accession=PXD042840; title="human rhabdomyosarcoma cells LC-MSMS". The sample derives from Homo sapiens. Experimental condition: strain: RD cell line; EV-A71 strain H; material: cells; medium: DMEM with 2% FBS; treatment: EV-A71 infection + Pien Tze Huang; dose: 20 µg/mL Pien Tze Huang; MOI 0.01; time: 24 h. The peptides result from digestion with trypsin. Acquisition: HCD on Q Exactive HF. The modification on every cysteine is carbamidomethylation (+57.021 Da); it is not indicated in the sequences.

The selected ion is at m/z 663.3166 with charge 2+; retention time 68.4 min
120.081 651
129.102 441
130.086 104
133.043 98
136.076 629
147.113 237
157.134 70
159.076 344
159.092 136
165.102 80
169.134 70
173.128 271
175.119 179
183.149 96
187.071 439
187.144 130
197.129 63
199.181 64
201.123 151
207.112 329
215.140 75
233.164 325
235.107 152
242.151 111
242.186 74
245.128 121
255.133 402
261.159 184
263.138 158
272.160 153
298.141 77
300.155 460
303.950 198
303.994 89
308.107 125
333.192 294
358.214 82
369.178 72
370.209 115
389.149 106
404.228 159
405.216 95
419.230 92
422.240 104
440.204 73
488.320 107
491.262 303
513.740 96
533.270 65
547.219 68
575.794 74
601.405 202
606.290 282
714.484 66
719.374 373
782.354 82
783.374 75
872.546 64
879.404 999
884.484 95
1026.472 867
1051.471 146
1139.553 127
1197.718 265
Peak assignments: [(147.113, "y1"), (333.192, "y2"), (404.228, "y3"), (491.262, "y4"), (606.290, "y5"), (719.374, "y6"), (879.404, "y7"), (440.204, "y7²⁺"), (1026.472, "y8"), (513.740, "y8²⁺"), (1139.553, "y9"), (187.071, "b2"), (300.155, "b3"), (129.102, "y1-H2O"), (130.086, "y1-NH3"), (159.076, "a2"), (272.160, "a3"), (233.164, "internal-LF-CO"), (261.159, "internal-LF"), (308.107, "internal-FC"), (389.149, "internal-CLD"), (120.081, "Imm-F"), (133.043, "Imm-C(cam)"), (159.092, "Imm-W")]
Peptide: N(+0.98)ALFCLDSAWK [very high, 98%]
Modified residues: deamidation on N1 | Formula: C60H88N14O18S | Share of listed intensity explained: 57% | Backbone bonds with an ion: 9 of 10 | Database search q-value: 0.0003 | Protein: Alpha-2-macroglobulin (A2M, Q7SIH1)